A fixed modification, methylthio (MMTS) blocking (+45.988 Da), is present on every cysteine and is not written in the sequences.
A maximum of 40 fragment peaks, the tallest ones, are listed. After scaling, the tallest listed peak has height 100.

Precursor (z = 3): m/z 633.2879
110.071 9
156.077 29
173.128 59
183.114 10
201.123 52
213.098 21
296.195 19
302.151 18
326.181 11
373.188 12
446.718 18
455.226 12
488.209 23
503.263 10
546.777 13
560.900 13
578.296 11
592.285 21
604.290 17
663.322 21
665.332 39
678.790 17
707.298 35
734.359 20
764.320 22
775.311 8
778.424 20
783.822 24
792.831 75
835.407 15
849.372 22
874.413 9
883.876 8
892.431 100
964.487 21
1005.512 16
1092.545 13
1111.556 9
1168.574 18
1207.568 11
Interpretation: LSLGNGCDSIGTAAHELGH, 99%
Modifications: only the fixed ones | Calculated mass: 1896.8458 Da | Precursor mass error: -2.1 ppm | Cleavages seen: 17 of 18 | Specificity: one end was not made by the enzyme
Annotation: 156.077 -> y1, 213.098 -> y2, 326.181 -> y3, 455.226 -> y4, 592.285 -> y5, 663.322 -> y6, 734.359 -> y7, 835.407 -> y8, 892.431 -> y9, 446.718 -> y9^2, 1005.512 -> y10, 503.263 -> y10^2, 1092.545 -> y11, 546.777 -> y11^2, 1207.568 -> y12, 604.290 -> y12^2, 678.790 -> y13^2, 707.298 -> y14^2, 764.320 -> y15^2, 792.831 -> y16^2, 849.372 -> y17^2, 201.123 -> b2, 874.413 -> y9-H2O, 783.822 -> y16-H2O^2, 883.876 -> y18-H2O^2, 183.114 -> b2-H2O, 296.195 -> b3-H2O, 173.128 -> a2, 110.071 -> H immonium

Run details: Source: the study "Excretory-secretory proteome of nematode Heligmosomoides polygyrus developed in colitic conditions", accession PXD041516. Source organism: Heligmosomoides polygyrus bakeri. The study compares the excretory-secretory proteins of Heligmosomoides polygyrus bakeri fourth-stage larvae, males and females, that developed in mice with dextran sulphate sodium-induced colitis or in untreated control mice. Larvae were collected six days after infection, cultured by sex, and their secreted proteins identified by LC-MS/MS. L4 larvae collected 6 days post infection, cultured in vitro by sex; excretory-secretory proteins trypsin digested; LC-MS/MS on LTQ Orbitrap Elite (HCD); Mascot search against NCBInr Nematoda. Conditions of this sample: material: excretory-secretory products; time: L4 stage (6 days post infection). Digestion enzyme: trypsin. For these measurements the instrument was LTQ Orbitrap Elite.